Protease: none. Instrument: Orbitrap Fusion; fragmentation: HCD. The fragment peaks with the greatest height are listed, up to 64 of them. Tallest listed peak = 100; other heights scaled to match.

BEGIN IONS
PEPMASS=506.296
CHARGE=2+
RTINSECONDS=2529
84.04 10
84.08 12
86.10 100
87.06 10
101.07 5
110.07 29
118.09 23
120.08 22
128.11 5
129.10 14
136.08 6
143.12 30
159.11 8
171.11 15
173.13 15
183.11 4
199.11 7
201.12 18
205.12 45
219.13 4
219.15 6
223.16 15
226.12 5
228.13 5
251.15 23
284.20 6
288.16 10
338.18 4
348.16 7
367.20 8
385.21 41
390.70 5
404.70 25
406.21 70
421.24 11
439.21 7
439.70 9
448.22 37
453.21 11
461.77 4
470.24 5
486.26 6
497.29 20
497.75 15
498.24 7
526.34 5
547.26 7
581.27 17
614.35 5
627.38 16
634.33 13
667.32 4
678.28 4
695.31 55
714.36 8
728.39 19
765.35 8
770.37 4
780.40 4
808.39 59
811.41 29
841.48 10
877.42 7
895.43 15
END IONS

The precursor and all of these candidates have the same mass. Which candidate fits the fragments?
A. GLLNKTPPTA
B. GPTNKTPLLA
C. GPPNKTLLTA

Answer: A
The matched b and y ions number 12 for A, 1 for B and 1 for C.

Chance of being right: 99%
Annotation: Imm-K-NH3 = 84.08; Imm-L/I = 86.10; Imm-N = 87.06; a2 = 143.12; b2 = 171.11; b3 = 284.20; y3 = 288.16; y4-H2O = 367.20; y4 = 385.21; y8^2 = 421.24; b9^2 = 461.77; y5 = 486.26; parent-H2O^2 = 497.29; b5 = 526.34; y6 = 614.35; b6 = 627.38; y7 = 728.39; y8 = 841.48